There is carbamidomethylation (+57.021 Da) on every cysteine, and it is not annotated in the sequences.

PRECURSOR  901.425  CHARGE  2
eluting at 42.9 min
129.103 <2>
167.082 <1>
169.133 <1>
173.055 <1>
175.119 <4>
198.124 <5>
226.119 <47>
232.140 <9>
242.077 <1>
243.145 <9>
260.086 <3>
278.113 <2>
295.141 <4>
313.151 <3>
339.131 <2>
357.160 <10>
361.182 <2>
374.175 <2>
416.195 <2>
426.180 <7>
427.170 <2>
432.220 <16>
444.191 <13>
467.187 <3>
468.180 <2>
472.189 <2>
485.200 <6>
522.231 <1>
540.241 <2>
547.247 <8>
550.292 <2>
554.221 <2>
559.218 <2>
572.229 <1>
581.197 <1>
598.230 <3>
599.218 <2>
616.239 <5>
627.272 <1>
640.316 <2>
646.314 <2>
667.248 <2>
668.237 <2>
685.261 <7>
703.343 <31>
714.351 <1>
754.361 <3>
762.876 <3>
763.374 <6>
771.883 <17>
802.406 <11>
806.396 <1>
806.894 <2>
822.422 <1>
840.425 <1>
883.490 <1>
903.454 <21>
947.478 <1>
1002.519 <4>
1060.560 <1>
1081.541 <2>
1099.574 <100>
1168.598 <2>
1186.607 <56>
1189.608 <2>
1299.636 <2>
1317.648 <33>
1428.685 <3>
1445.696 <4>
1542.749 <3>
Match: DGSPQMSPVTVGVDAEGR (confident, 99%)
Explained intensity: 88%; Bond coverage: 16 of 17; Protein: ATP/GTP-binding protein (FRAAL6225, Q0RCH6); Location: 24-41; Species: Frankia alni; Measured neutral mass: 1800.835 Da; Residues whose order the peaks leave open: D1-G2
Interpreted peaks: 173.055 -> b2, 175.119 -> y1, 198.124 -> internal PQ-CO, 226.119 -> internal PQ, 232.140 -> y2, 242.077 -> b3-H2O, 260.086 -> b3, 295.141 -> internal SPQ-H2O, 313.151 -> internal SPQ, 339.131 -> b4-H2O, 357.160 -> internal PQM, 361.182 -> y3, 432.220 -> y4, 444.191 -> internal SPQM, 467.187 -> b5-H2O, 485.200 -> b5, 547.247 -> y5, 550.292 -> y11^2, 598.230 -> b6-H2O, 599.218 -> b6-NH3, 616.239 -> b6, 640.316 -> internal PQMSPV, 646.314 -> y6, 685.261 -> b7-H2O, 703.343 -> y7, 714.351 -> y14-H2O^2, 762.876 -> y15-H2O^2, 763.374 -> y15-NH3^2, 771.883 -> y15^2, 802.406 -> y8, 806.396 -> y16-H2O^2, 806.894 -> y16-H2O^2 iso1, 903.454 -> y9, 1002.519 -> y10, 1099.574 -> y11, 1168.598 -> y12-H2O, 1186.607 -> y12, 1299.636 -> y13-H2O, 1317.648 -> y13, 1428.685 -> y14-NH3, 1445.696 -> y14, 1542.749 -> y15

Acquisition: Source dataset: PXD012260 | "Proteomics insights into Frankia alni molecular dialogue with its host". The sample derives from Frankia alni ACN14a. Conditions of this sample: strain: ACN14a. Protein cleavage by trypsin. MS/MS acquired on Q Exactive.